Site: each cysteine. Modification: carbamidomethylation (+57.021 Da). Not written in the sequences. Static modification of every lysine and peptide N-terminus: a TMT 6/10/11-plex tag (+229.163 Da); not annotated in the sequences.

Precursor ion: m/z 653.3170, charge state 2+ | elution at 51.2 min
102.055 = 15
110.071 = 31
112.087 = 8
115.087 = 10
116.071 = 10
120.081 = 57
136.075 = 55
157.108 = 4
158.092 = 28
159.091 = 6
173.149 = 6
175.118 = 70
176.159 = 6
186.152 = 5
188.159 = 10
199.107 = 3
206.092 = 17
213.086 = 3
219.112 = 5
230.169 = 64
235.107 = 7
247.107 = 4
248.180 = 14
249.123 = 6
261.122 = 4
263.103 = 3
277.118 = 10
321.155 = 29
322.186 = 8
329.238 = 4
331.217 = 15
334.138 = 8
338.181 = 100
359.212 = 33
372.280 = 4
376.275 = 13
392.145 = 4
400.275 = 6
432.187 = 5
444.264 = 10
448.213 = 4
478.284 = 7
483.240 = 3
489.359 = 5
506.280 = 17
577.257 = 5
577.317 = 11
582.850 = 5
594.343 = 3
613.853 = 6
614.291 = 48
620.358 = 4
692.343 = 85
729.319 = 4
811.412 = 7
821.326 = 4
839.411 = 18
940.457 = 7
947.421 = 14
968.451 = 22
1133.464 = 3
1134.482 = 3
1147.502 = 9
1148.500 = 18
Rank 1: EFADFEYR
Confidence: 0.99
Mods: only the fixed ones | Theoretical neutral mass: 1304.6240 Da | Matched intensity: 75% | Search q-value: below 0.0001 | Protein: Protein LSM14 homolog A (Lsm14a, Q8K2F8) | Precursor neutral mass: 1304.619 Da
Peak assignments:
102.055 = 15 [E immonium]
110.071 = 31 [none]
112.087 = 8 [R-17 immonium]
115.087 = 10 [none]
116.071 = 10 [none]
120.081 = 57 [F immonium]
136.075 = 55 [Y immonium]
157.108 = 4 [y1-18]
158.092 = 28 [y1-17]
159.091 = 6 [none]
173.149 = 6 [none]
175.118 = 70 [y1]
176.159 = 6 [none]
186.152 = 5 [none]
188.159 = 10 [none]
199.107 = 3 [none]
206.092 = 17 [none]
213.086 = 3 [none]
219.112 = 5 [FA internal]
230.169 = 64 [cleaved tag]
235.107 = 7 [DF-28 internal]
247.107 = 4 [none]
248.180 = 14 [none]
249.123 = 6 [FE-28 internal]
261.122 = 4 [none]
263.103 = 3 [DF internal]
277.118 = 10 [FE internal]
321.155 = 29 [y2-17]
322.186 = 8 [none]
329.238 = 4 [none]
331.217 = 15 [a1]
334.138 = 8 [FAD internal]
338.181 = 100 [y2]
359.212 = 33 [b1]
372.280 = 4 [none]
376.275 = 13 [none]
392.145 = 4 [DFE internal]
400.275 = 6 [none]
432.187 = 5 [none]
444.264 = 10 [none]
448.213 = 4 [none]
478.284 = 7 [a2]
483.240 = 3 [none]
489.359 = 5 [none]
506.280 = 17 [b2]
577.257 = 5 [none]
577.317 = 11 [b3]
582.850 = 5 [none]
594.343 = 3 [none]
613.853 = 6 [none]
614.291 = 48 [y4]
620.358 = 4 [none]
692.343 = 85 [b4]
729.319 = 4 [y5]
811.412 = 7 [a5]
821.326 = 4 [none]
839.411 = 18 [b5]
940.457 = 7 [a6]
947.421 = 14 [y7]
968.451 = 22 [b6]
1133.464 = 3 [none]
1134.482 = 3 [none]
1147.502 = 9 [none]
1148.500 = 18 [none]

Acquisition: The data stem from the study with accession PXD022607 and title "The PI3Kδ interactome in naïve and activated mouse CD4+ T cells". Derived from Mus musculus. Conditions of this sample: material: CD4+ T cell blasts; extract: streptavidin affinity purification; mixed: p110δ-AviTag vs control pull-down, unstimulated vs TCR-stimulated. Protein cleavage by trypsin. Note that the data were acquired on Q Exactive Plus with HCD fragmentation.